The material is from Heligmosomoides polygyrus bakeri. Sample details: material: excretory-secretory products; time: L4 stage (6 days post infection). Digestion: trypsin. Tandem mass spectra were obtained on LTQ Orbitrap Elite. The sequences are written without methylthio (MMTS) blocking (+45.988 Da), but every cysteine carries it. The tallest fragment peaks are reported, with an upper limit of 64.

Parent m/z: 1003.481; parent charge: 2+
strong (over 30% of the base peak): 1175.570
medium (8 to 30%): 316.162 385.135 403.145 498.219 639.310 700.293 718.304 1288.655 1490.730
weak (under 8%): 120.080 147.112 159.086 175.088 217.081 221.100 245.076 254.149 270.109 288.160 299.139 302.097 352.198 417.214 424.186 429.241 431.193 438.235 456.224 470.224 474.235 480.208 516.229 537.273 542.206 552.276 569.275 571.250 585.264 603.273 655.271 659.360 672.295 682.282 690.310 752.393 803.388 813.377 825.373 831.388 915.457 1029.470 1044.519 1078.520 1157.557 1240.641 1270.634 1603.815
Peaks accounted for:
147.112,y1
438.235,y4
552.276,y5
639.310,y6
752.393,y7
915.457,y8
1078.520,y9
1175.570,y10
1288.655,y11
1490.730,y12
1603.815,y13
245.076,b2
302.097,b3
403.145,b4
516.229,b5
718.304,b6
831.388,b7
1157.557,y10-H2O
1270.634,y11-H2O
385.135,b4-H2O
498.219,b5-H2O
700.293,b6-H2O
813.377,b7-H2O
217.081,a2
690.310,a6
803.388,a7
417.214,int. TLW[+15.9949]
424.186,int. PYY
474.235,int. GTLW[+15.9949]
537.273,int. LPYY
120.080,immonium F
Peptide matches:
1. DEGTLW[+15.9949]LPYYLSNSGFK (confidence 90%)
Modifications: oxidation on W6
Calculated mass: 2004.9469 Da
Backbone bonds with an ion: 13 of 16
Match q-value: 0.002
From protein: Carboxylic ester hydrolase (ACE-1, F6LW93)
Protein positions: 352-368
Organism: Heligmosomoides polygyrus
Observed mass: 2004.947 Da